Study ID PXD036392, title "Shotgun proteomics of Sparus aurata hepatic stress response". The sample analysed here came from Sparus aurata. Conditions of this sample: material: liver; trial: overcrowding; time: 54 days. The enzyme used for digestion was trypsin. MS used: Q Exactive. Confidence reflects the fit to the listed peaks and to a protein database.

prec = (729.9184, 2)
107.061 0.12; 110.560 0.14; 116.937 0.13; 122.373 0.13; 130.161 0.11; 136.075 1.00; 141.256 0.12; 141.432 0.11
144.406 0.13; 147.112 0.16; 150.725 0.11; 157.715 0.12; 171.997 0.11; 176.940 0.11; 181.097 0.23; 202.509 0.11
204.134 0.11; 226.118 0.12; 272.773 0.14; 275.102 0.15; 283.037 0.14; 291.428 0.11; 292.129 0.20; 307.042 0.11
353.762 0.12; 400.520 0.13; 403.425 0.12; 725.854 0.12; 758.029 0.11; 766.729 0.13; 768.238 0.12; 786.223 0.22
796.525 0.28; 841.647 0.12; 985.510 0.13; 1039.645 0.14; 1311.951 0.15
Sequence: YQQSGVPLVVLAGK - strong, 90%
Modified residues: none | Elemental formula: C67H111N17O19 | Monoisotopic mass: 1457.8242 Da | Precursor error: -1.3 ppm | Explained intensity: 35% | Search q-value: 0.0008 | Protein match: Cytoplasmic aconitate hydratase (ACO1, A0A671UBX0) | Location: 779-792
Identified fragments:
136.075,Y immonium
796.525,y8
292.129,b2
147.112,y1
275.102,b2-NH3
1039.645,y11
204.134,y2